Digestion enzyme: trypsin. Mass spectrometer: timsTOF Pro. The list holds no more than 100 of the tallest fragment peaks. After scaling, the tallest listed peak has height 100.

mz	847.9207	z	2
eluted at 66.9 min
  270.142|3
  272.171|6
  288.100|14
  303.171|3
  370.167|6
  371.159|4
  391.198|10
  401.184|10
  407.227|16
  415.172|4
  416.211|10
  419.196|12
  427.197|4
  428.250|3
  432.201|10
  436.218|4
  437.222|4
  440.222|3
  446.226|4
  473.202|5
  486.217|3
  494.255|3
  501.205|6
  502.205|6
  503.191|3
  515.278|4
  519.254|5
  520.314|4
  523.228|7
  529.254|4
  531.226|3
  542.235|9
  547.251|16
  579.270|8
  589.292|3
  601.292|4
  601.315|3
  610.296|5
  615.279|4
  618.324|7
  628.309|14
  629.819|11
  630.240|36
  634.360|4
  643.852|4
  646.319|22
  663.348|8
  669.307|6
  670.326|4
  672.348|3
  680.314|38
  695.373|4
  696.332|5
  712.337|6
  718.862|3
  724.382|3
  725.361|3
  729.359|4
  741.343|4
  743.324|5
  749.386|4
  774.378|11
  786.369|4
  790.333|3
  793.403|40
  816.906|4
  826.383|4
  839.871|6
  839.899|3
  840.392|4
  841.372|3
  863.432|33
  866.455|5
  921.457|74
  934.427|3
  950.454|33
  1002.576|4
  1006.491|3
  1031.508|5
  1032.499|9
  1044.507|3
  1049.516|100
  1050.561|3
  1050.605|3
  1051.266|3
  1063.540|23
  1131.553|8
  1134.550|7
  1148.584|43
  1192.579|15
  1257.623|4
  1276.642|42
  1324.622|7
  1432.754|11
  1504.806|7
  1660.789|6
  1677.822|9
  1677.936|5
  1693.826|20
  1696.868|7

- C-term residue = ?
  R (arginine).

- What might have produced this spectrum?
  MSSIQVQGALTFC[+57.0215]PR - 0.99

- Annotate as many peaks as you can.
  272.171 = y2 | 288.100 = b3-H2O | 391.198 = a4 | 401.184 = b4-H2O | 415.172 = y3-NH3 | 416.211 = SSIQ internal | 419.196 = b4 | 428.250 = SIQV internal | 432.201 = y3 | 519.254 = a5 | 547.251 = b5 | 579.270 = y4 | 618.324 = a6 | 628.309 = b6-H2O | 629.819 = y11-H2O 2+ | 646.319 = b6 | 680.314 = y5 | 695.373 = y12 2+ | 774.378 = b7 | 793.403 = y6 | 921.457 = y8 | 1031.508 = y9-H2O | 1032.499 = y9-NH3 | 1049.516 = y9 | 1131.553 = y10-NH3 | 1148.584 = y10 | 1276.642 = y11

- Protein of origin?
  Peptidase A1 domain-containing protein (LOC118938828, A0A8C7PGZ0, Oncorhynchus mykiss), residues 266 to 280.

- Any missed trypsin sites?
  Count: 0.